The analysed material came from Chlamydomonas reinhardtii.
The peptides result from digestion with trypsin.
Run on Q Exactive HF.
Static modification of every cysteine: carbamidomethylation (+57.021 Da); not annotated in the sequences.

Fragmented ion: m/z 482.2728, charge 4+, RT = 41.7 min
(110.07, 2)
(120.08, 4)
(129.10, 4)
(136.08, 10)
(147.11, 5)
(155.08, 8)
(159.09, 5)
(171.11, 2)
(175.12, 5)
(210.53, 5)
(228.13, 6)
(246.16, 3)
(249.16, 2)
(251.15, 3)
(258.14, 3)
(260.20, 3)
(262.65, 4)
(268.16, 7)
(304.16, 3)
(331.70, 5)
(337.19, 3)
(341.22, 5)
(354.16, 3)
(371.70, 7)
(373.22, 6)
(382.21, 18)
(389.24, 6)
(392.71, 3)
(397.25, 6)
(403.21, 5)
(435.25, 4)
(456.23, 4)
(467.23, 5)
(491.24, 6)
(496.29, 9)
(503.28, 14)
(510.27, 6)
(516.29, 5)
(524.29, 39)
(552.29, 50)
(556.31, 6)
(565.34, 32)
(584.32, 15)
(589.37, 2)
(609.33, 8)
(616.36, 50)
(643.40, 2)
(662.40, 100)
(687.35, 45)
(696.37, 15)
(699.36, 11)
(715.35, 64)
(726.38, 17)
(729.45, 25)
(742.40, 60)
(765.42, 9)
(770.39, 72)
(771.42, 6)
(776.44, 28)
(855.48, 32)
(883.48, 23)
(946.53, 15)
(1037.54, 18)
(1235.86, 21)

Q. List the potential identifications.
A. ASARPTWLPGLNPPAHLK
Chance of being right: 99%

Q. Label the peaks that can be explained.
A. imm(H) = 110.07, y1-H2O = 129.10, y1 = 147.11, imm(W) = 159.09, y2 = 260.20, internal-LPG = 268.16, y6 2+ = 331.70, internal-PGLN = 382.21, y3 = 397.25, internal-PPAH = 403.21, y5 = 565.34, b6 = 584.32, y6 = 662.40, a7 = 742.40, b15 2+ = 765.42, b7 = 770.39, y7 = 776.44, a8 = 855.48, b8 = 883.48, b10 = 1037.54

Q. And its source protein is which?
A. Chlorophyll a-b binding protein, chloroplastic (Q8S567), residues 25 to 42; it is shared, with other genes numbering 1.

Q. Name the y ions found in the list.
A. y1, y2, y3, y5, y6 and y7.